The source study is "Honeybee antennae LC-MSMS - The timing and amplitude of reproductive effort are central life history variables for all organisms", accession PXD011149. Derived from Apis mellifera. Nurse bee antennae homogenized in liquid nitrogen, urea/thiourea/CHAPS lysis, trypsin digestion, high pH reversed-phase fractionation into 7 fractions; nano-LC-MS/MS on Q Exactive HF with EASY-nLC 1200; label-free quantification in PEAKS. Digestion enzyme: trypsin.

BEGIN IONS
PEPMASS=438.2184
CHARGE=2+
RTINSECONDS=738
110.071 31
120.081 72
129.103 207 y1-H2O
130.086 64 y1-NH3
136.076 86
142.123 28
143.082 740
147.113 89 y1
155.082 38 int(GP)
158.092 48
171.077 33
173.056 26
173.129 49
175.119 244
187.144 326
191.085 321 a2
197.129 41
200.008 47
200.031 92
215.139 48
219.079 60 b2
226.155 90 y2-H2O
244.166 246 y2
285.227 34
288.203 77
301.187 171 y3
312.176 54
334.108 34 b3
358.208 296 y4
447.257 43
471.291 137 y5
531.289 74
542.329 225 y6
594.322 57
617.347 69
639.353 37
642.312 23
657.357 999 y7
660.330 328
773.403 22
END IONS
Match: SMDALGGPK
Chance of being right: 0.99
Theoretical neutral mass: 874.4219 Da | Bonds covered: 7 of 8 | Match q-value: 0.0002 | Organism: Apis mellifera | Observed mass: 874.422 Da | Order not shown by the fragments: S1-M2